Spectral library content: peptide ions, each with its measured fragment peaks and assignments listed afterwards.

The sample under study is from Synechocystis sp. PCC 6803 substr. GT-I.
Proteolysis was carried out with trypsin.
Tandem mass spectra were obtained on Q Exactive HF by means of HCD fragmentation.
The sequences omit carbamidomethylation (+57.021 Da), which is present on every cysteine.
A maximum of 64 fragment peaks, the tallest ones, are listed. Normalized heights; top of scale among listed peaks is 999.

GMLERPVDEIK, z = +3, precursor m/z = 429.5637
96.045, 14; 102.055, 35 "imm. E"; 104.053, 40 "imm. M"; 113.071, 999; 129.102, 186 "y1-H2O"; 130.086, 191 "y1-NH3"; 141.066, 32; 147.113, 321 "y1"; 161.074, 408 "a2"; 163.070, 18;
172.043, 19; 189.069, 128 "b2"; 215.139, 26 "int(LE-CO)"; 217.137, 33; 243.134, 21 "int(LE)"; 260.197, 221 "y2"; 359.029, 72; 371.228, 39 "y3-H2O"; 389.239, 41 "y3"; 399.235, 46 "int(LER)";
406.220, 17; 413.564, 33; 420.218, 21; 441.199, 19 "int(PVDE)"; 484.265, 23 "y8-H2O++"; 493.269, 204 "y8++"; 504.266, 20 "y4"; 549.812, 628 "y9++"; 597.299, 48; 698.346, 19;
700.387, 44 "y6"; 710.384, 186; 726.342, 87; 811.432, 53; 839.426, 435; 924.514, 41; 952.511, 118
How sure: 99%

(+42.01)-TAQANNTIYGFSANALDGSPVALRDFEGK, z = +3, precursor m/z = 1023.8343
212.103, 151; 214.119, 99; 221.128, 188; 232.129, 223; 268.166, 109 "int(PVA)"; 325.151, 164 "b3-H2O"; 325.186, 141; 343.161, 555 "b3"; 364.150, 182; 367.234, 150;
414.198, 449 "b4"; 454.230, 250; 458.297, 999; 467.250, 262; 480.245, 116 "y4"; 557.367, 123; 566.316, 313 "y10++"; 638.339, 121 "y12++"; 642.283, 128 "b6"; 708.298, 95;
725.321, 320 "b7-H2O"; 743.330, 168 "b7"; 751.371, 123 "y6"; 838.407, 105 "b8-H2O"; 872.974, 147; 923.970, 200 "y18++"; 935.495, 205 "y8"; 997.502, 143 "y19++"; 1026.014, 513 "y20++"; 1036.503, 122;
1092.574, 244; 1093.574, 323; 1099.037, 92 "y21-NH3++"; 1105.122, 109; 1105.622, 239; 1107.544, 963 "y21++"; 1131.613, 404 "y10"; 1134.601, 124; 1135.583, 166; 1164.087, 310 "y22++";
1178.991, 119; 1179.619, 111; 1180.614, 129; 1214.614, 244 "y23++"; 1218.645, 91 "y11"; 1263.115, 112 "y24-NH3++"; 1271.635, 171 "y24++"; 1275.672, 654 "y12"; 1311.637, 94; 1320.145, 255 "y25-NH3++";
1328.655, 358 "y25++"; 1355.658, 219 "y26-NH3++"; 1364.176, 275 "y26++"; 1390.696, 365 "y13"; 1407.718, 104; 1503.773, 179 "y14"; 1574.816, 122 "y15"; 1688.866, 127 "y16"; 1743.937, 139; 1744.952, 222;
1846.931, 107 "y18"; 1847.929, 144 "y18 13C"; 2051.024, 117 "y20"; 2215.079, 126
How sure: 99%

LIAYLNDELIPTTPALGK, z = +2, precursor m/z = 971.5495
136.076, 38 "imm. Y"; 169.097, 19 "int(PA)"; 199.181, 126 "a2"; 204.135, 49 "y2"; 207.113, 35 "int(AY-CO)"; 227.175, 178 "b2"; 235.108, 56 "int(AY)"; 249.160, 20 "int(YL-CO)"; 277.155, 25 "int(YL)"; 282.145, 23 "int(PTT-H2O)";
282.181, 22 "int(PAL)"; 298.213, 201 "b3"; 300.155, 16 "int(PTT)"; 317.219, 44 "y3"; 348.192, 110 "int(IAY)"; 358.160, 19 "int(DEL)"; 359.119, 18 "int(NDE)"; 416.254, 21; 433.281, 86 "a4"; 461.276, 130 "b4";
468.246, 32 "int(PTTPA)"; 472.204, 57 "int(LNDE)"; 474.256, 30; 485.308, 339 "y5"; 498.292, 24; 506.224, 20 "int(YLND)"; 529.339, 17; 546.365, 21 "a5"; 563.319, 25; 568.262, 18;
574.360, 28 "b5"; 575.314, 17; 577.262, 22; 581.330, 56 "int(PTTPAL)"; 585.288, 44; 586.356, 57 "y6"; 687.400, 21 "y7"; 689.276, 21; 698.372, 25; 706.303, 18;
731.325, 17; 748.351, 23; 766.446, 45 "y8-H2O"; 784.457, 999 "y8"; 801.380, 17; 802.364, 39; 803.438, 17 "b7"; 819.386, 47; 882.495, 17; 887.452, 18;
897.540, 184 "y9"; 915.449, 57 "b8-NH3"; 932.472, 79 "b8"; 1010.625, 71 "y10"; 1028.531, 31 "b9-NH3"; 1045.557, 60 "b9"; 1139.667, 61 "y11"; 1254.695, 64 "y12"; 1351.717, 16 "y13-NH3"; 1368.738, 146 "y13";
1481.822, 71 "y14"; 1644.888, 23 "y15"; 1715.924, 19 "y16"; 1716.931, 23 "y16 13C"
How sure: 99%

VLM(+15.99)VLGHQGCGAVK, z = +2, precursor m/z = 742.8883
108.078, 57; 129.102, 104 "y1-H2O"; 130.086, 63 "y1-NH3"; 134.501, 55; 142.317, 50; 147.113, 225 "y1"; 149.045, 264; 167.055, 321; 185.165, 230 "a2"; 211.068, 121;
211.080, 452; 213.160, 208 "b2"; 215.798, 48; 221.085, 96; 224.941, 53; 225.043, 114; 239.095, 216; 246.109, 75; 246.182, 69 "y2"; 281.051, 103;
293.964, 53; 296.197, 68 "b3-CH4SO"; 299.062, 999; 301.059, 250; 344.975, 65; 355.070, 107; 359.029, 452; 360.194, 421 "b3"; 361.025, 96; 377.351, 58;
415.037, 225; 429.090, 55; 449.590, 64; 459.264, 80 "b4"; 469.043, 54; 493.247, 58; 591.291, 101 "y6"; 636.728, 63; 636.809, 117 "y12++"; 637.320, 88;
661.354, 73; 704.370, 84; 710.890, 405 "precursor-CH4SO++"; 711.334, 177; 719.353, 92 "y7"; 857.411, 78; 913.428, 569 "y9"; 932.453, 106; 1026.514, 290 "y10"; 1125.577, 233 "y11";
1272.624, 78 "y12"; 1329.643, 56
How sure: 99%

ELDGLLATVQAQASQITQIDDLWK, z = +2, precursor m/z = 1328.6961
286.140, 297 "int(LDG)"; 333.191, 400 "y2"; 397.172, 257 "b4-H2O"; 399.224, 229 "int(LDGL)"; 415.181, 297 "b4"; 446.276, 140 "y3"; 470.260, 138; 482.262, 214; 500.271, 299 "a5"; 510.256, 596 "b5-H2O";
528.267, 577 "b5"; 561.304, 227 "y4"; 599.306, 291; 623.340, 293 "b6-H2O"; 641.352, 294 "b6"; 676.331, 534 "y5"; 694.377, 185 "b7-H2O"; 710.370, 133; 712.388, 312 "b7"; 777.414, 135;
781.413, 168; 789.414, 421 "y6"; 795.426, 389 "b8-H2O"; 813.437, 185 "b8"; 876.482, 141; 894.492, 421 "b9-H2O"; 917.477, 254 "y7"; 931.382, 237; 948.418, 145; 1018.522, 862 "y8";
1061.501, 150; 1093.585, 140 "b11-H2O"; 1099.471, 299; 1111.602, 154 "b11"; 1131.608, 388 "y9"; 1233.583, 139; 1247.576, 138; 1259.659, 187 "y10"; 1304.404, 167; 1308.620, 146;
1308.806, 152; 1311.995, 136; 1312.416, 142; 1321.186, 157; 1321.815, 136; 1324.616, 149; 1324.816, 240; 1325.015, 148; 1325.214, 137; 1325.624, 177;
1326.006, 208; 1326.213, 151; 1326.413, 172; 1346.697, 787 "y11"; 1417.732, 784 "y12"; 1528.765, 310 "y13-NH3"; 1545.790, 559 "y13"; 1616.828, 830 "y14"; 1727.869, 675 "y15-NH3"; 1744.888, 999 "y15";
1843.954, 643 "y16"; 1945.005, 771 "y17"; 2016.047, 656 "y18"; 2129.135, 195 "y19"
How sure: 99%

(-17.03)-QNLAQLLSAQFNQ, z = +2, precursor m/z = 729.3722
101.071, 218 "imm. Q"; 102.068, 35; 120.081, 272 "imm. F"; 130.050, 183 "y1-NH3"; 133.061, 31; 133.086, 115; 147.076, 481 "y1"; 159.076, 60 "int(SA)"; 177.112, 34; 187.096, 31;
200.103, 184 "int(AQ)"; 209.961, 113; 214.155, 33 "int(QL-CO)"; 226.082, 104 "b2"; 227.066, 58; 242.150, 57 "int(QL)"; 243.109, 36 "y2-H2O"; 244.093, 214 "y2-NH3"; 261.119, 382 "y2"; 262.119, 106 "int(FN)";
263.103, 39; 276.134, 45 "int(QF)"; 287.135, 153 "int(SAQ)"; 311.171, 339 "a3"; 313.188, 108 "int(LAQ)"; 339.166, 999 "b3"; 347.171, 30 "int(AQF)"; 355.233, 37 "int(QLL)"; 365.182, 52; 373.151, 43;
374.135, 51; 382.208, 123 "a4"; 390.177, 64 "y3-H2O"; 391.161, 157 "y3-NH3"; 393.177, 34 "b4-NH3"; 400.219, 68 "int(LSAQ)"; 408.188, 154 "y3"; 410.203, 978 "b4"; 427.230, 159 "int(NLAQ)"; 434.203, 90 "int(SAQF)";
478.266, 46; 501.209, 45; 502.195, 19; 513.304, 51; 518.236, 65 "y4-H2O"; 519.221, 44 "y4-NH3"; 521.237, 42 "b5-NH3"; 536.247, 85 "y4"; 538.262, 669 "b5"; 547.288, 62;
548.248, 37; 549.232, 19; 590.258, 34 "y5-NH3"; 606.323, 41; 623.352, 52 "a6"; 634.317, 60 "b6-NH3"; 651.346, 782 "b6"; 660.371, 31; 677.288, 57 "y6-NH3"; 694.316, 54 "y6";
764.431, 110 "b7"; 790.371, 36 "y7-NH3"; 807.402, 55 "y7"; 1197.630, 31 "b11"
How sure: 99%